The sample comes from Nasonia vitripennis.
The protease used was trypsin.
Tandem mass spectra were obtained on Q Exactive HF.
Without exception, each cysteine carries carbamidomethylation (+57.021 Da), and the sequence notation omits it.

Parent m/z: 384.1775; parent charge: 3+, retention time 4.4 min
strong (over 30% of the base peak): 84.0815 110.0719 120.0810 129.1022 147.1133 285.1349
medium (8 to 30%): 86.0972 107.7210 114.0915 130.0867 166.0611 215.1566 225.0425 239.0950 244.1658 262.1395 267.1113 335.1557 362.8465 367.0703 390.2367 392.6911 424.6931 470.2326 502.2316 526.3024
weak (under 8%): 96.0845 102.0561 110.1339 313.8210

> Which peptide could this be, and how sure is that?
FHEM[Oxidation]AEKDK (confident, 99%)

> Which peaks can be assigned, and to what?
y1+ = 147.1133; y2+ = 262.1395; y3+ = 390.2367; y8++ = 502.2316; y8+++ = 335.1557; b2+ = 285.1349; y1-H2O+ = 129.1022; y1-NH3+ = 130.0867; y7-H2O++ = 424.6931; y8-CH4SO++ = 470.2326; prec-CH4SO+++ = 362.8465; imm K-NH3 = 84.0815; imm E = 102.0561; imm H = 110.0719; imm F = 120.0810